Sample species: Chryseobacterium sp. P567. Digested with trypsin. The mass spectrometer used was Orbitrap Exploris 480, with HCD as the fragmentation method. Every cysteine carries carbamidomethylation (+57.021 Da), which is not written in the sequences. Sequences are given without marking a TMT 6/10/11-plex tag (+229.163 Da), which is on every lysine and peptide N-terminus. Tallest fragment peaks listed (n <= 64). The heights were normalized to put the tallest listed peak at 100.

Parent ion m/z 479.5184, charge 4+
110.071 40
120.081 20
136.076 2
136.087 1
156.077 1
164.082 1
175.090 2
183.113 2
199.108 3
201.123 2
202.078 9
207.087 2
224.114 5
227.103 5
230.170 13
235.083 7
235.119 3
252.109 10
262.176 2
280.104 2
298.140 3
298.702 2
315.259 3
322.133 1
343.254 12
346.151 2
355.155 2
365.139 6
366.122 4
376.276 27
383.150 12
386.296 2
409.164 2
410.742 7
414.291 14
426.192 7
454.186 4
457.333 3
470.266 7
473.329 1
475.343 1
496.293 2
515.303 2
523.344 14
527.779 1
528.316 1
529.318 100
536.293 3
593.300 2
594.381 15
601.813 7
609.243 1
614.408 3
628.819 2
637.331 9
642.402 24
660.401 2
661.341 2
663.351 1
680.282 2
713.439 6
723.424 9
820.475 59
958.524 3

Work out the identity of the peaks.
376.276 (y1+ +K), 523.344 (y2+ +F), 262.176 (y2++), 594.381 (y3+ +A), 723.424 (y4+ +E), 820.475 (y5+ +P), 410.742 (y5++), 536.293 (y7++ +NH), 601.813 (y8++ +M), 637.331 (y9++ +A), 343.254 (b1+ +L), 414.291 (b2+ +A), 529.318 (b3+ +D), 642.402 (b4+ +L), 713.439 (b5+ +A), 958.524 (b7+ +MN), 661.341 (b10++ +HPE), 470.266 (y6-H2O++), 527.779 (y7-NH3++), 593.300 (y8-NH3++), 628.819 (y9-NH3++), 315.259 (a1+), 386.296 (a2+), 614.408 (a4+), 199.108 (internal PE-CO), 224.114 (internal NH-CO), 227.103 (internal PE), 235.119 (internal HP), 252.109 (internal NH), 298.140 (internal PEA), 383.150 (internal MNH), 454.186 (internal AMNH), 110.071 (imm H), 120.081 (imm F), 230.170 (intact tag)

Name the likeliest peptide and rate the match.
* LADLAMNHPEAFK: 0.99